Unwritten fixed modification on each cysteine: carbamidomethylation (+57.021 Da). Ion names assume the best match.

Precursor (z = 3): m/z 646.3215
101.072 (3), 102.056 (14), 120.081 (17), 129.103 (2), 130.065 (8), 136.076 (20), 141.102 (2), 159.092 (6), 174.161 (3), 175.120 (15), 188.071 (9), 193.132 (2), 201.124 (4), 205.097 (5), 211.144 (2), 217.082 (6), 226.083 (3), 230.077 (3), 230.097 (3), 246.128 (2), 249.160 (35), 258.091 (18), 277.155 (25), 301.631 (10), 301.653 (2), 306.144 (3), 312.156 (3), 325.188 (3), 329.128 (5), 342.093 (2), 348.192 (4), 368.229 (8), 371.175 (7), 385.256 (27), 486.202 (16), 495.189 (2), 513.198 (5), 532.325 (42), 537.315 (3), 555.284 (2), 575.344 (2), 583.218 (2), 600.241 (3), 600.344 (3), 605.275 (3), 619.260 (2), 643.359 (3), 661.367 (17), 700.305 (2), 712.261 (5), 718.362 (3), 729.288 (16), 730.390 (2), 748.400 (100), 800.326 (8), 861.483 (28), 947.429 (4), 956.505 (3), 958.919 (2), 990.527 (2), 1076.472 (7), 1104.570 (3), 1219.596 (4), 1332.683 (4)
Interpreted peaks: y6 (748.400); y4 (532.325); a2 (249.160); y7 (861.483); y3 (385.256); b2 (277.155); imm Y (136.076); int(PC) (258.091); imm F (120.081); y5 (661.367); int(PCLDNE) (729.288); int(PCLD) (486.202); y1 (175.120); imm E (102.056); y3-NH3 (368.229); b9 (1076.472); int(PCL) (371.175); int(SE) (217.082); int(APC) (329.128); int(LS) (201.124); y11 (1332.683); b3 (348.192); y10 (1219.596); b8 (947.429); y9 (1104.570); y5-H2O (643.359); int(PC-CO) (230.097); b6 (718.362); b5 (605.275); int(PCLDN) (600.241); int(DN) (230.077); y6-H2O (730.390); y8 (990.527); y3++ (193.132); int(PL) (211.144)
Likeliest peptide: YIAPCLDNELSEFPLR
Estimated probability: 99%
Mods: only the fixed ones; Chemical formula: C87H133N21O27S; Calculated monoisotopic mass: 1935.9400 Da; Error: +1.4 ppm; Explained intensity: 82%; Neutral mass: 1935.943 Da; Residues the ladder does not order: Y1-I2, P4-C5, P14-L15

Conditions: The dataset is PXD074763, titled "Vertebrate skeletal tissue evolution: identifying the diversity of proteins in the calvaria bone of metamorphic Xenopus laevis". The sample analysed here came from Xenopus laevis. Sample details: material: calvaria bone (frontoparietal); time: stage NF60 (metamorphic tadpole). The proteins were cleaved with trypsin. The experiment used Q Exactive HF-X as its mass spectrometer. Note that fragments of known charge are reported as if singly charged.